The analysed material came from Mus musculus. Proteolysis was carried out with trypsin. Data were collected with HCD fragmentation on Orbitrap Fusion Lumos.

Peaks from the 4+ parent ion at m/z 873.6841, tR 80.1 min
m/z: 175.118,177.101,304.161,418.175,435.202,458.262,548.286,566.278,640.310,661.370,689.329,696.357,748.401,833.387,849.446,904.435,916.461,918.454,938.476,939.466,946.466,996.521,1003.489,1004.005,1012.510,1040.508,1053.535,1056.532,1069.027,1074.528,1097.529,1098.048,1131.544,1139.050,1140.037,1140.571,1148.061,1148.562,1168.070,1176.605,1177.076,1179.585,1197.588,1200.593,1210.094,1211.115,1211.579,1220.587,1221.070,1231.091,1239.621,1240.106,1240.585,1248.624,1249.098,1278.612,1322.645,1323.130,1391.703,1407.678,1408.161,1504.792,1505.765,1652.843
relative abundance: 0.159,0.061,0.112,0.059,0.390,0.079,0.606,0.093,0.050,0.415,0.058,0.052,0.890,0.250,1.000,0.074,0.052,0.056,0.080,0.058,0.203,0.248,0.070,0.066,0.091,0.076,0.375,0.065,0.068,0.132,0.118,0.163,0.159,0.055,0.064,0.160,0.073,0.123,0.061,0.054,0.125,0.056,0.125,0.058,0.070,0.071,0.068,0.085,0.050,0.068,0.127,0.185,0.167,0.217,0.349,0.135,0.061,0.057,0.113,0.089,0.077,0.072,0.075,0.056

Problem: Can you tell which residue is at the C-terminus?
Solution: Arginine, written R.

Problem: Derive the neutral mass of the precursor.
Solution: 3490.707 Da, calculated as (m/z − 1.00728) × 4.

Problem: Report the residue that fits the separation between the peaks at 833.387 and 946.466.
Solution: Difference 113.079, in line with leucine or isoleucine (L/I) (residue mass 113.084).

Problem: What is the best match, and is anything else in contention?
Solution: KLTDAC(cam)SGLQGFLIFHSFGGGTGSGFTSLLMER (99%)

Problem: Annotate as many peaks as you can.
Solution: 175.118: y1+ | 304.161: y2+ | 418.175: y3-NH3+ | 435.202: y3+ | 458.262: b4+ | 548.286: y4+ | 566.278: b11++ | 661.370: y5+ | 689.329: b6+ | 696.357: b13++ | 748.401: y6+ | 833.387: b8+ | 849.446: y7+ | 938.476: b17++ | 946.466: b9+ | 996.521: y8+ | 1003.489: b18-NH3++ | 1040.508: b19++ | 1053.535: y9+ | 1056.532: b10-H2O+ | 1069.027: b20++ | 1074.528: b10+ | 1097.529: b21++ | 1131.544: b11+ | 1139.050: b22-H2O++ | 1140.571: y10+ | 1148.061: b22++ | 1148.562: b22++ isotope | 1168.070: b23-NH3++ | 1179.585: y11-H2O+ | 1197.588: y11+ | 1200.593: y23-H2O++ | 1211.579: b24-NH3++ | 1240.106: b25-NH3++ | 1248.624: b25++ | 1278.612: b12+ | 1391.703: b13+ | 1407.678: b28-NH3++ | 1504.792: b14+

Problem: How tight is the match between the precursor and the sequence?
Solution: Referenced to the computed m/z of 873.6826, the error is +1.7 ppm.

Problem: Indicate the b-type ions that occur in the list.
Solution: b4, b6, b8, b9, b10, b11, b12, b13, b14, b17, b19, b20, b21, b22 and b25.

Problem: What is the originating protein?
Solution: Tubulin alpha-8 chain (Tuba8, Q9JJZ2), residues 124 to 156.

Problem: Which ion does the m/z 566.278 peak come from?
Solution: m/z 566.278 is b11++: the first 11 residues (KLTDACSGLQG), charge 2+.